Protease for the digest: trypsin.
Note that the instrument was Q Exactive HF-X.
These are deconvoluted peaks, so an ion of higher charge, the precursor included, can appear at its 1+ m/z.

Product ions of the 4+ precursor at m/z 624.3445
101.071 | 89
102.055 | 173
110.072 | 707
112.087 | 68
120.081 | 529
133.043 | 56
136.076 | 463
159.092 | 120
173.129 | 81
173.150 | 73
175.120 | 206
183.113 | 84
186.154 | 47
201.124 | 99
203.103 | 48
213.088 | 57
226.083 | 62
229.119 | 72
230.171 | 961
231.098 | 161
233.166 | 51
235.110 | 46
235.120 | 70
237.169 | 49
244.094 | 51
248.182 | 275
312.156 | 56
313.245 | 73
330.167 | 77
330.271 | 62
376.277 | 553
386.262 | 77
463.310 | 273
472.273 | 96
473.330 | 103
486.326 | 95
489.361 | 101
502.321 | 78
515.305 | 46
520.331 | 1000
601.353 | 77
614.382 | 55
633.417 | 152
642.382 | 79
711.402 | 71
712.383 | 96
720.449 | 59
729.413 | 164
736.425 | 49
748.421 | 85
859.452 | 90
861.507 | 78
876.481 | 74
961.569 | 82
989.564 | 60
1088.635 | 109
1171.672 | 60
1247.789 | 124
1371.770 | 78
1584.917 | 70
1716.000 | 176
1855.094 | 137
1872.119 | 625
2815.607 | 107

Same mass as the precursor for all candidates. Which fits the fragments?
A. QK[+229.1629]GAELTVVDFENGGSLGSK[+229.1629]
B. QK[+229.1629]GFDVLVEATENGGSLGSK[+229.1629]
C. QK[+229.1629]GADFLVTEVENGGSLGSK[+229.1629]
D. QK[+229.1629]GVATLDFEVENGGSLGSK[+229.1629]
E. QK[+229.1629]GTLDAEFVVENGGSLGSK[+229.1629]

C, namely QK[+229.1629]GADFLVTEVENGGSLGSK[+229.1629]. Ion types: b and y; matched: 9 for A, 7 for B, 12 for C, 7 for D and 8 for E.

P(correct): 0.99
Matched peaks:
a1: 101.071
imm E: 102.055
imm F: 120.081
tag ion: 230.171
int. GAD: 244.094
int. VTE-18: 312.156
int. VTE: 330.167
y1: 376.277
y2: 463.310
b2: 486.326
y3-18: 502.321
y3: 520.331
int. K[+229.1629]GAD: 601.353
b4: 614.382
y4: 633.417
b5-18: 711.402
b5-17: 712.383
y5: 720.449
b5: 729.413
b14^2: 859.452
b6: 876.481
a7: 961.569
b7: 989.564
b8: 1088.635
b9-18: 1171.672